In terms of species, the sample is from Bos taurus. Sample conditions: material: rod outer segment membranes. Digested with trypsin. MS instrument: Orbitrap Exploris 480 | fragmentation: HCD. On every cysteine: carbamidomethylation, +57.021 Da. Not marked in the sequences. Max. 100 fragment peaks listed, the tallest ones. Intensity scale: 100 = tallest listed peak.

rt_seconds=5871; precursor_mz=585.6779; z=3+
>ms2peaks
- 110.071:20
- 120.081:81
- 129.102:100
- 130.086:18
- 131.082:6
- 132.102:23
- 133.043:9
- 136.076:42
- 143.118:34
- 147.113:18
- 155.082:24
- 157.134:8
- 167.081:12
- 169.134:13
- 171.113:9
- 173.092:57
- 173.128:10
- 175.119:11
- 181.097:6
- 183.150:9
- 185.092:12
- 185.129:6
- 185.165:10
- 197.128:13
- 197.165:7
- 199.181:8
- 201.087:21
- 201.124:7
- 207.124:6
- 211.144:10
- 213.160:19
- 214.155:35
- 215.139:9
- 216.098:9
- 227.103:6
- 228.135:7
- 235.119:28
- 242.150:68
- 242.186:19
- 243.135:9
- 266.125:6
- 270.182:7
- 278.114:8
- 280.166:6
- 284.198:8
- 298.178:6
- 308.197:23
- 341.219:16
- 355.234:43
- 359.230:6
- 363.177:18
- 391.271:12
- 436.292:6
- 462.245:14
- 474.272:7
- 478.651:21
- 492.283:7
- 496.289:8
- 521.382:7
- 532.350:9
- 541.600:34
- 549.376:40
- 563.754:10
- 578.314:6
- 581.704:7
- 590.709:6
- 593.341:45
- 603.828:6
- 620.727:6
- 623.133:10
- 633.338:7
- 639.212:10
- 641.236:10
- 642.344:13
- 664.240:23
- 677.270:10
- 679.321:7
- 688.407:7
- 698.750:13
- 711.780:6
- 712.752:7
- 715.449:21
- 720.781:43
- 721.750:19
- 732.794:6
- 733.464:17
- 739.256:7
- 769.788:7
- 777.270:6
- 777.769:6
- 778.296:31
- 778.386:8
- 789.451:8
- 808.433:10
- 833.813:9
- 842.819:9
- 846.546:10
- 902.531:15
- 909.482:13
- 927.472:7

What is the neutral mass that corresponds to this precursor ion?
Mass (neutral) 1754.012 Da, computed as (m/z − 1.00728) × 3.

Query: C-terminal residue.
L/I, leucine or isoleucine.

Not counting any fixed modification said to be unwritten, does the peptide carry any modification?
No, none to report.

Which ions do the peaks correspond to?
y1+ (132.102), y3+ (359.230), y4+ (496.289), y5+ (593.341), y7+ (808.433), y8+ (909.482), y11++ (603.828), b2+ (242.186), b4+ (436.292), b5+ (549.376), b7+ (733.464), b8+ (846.546), y2-H2O+ (213.160), y3-H2O+ (341.219), b5-NH3+ (532.350), b7-H2O+ (715.449), a5+ (521.382), Imm-H (110.071)

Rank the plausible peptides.
KLPPLPSLTSQPHQVL
Reliability: 99%
Other candidates: none close

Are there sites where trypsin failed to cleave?
After K1; 1 in total.

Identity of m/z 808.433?
The peak at m/z 808.433 belongs to y7+, i.e. the last 7 residues (SQPHQVL), charge 1+.

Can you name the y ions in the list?
y1, y3, y4, y5, y7, y8 and y11.

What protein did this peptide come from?
Ragulator complex protein LAMTOR1 (LAMTOR1, Q3T0D8), residues 104 to 119.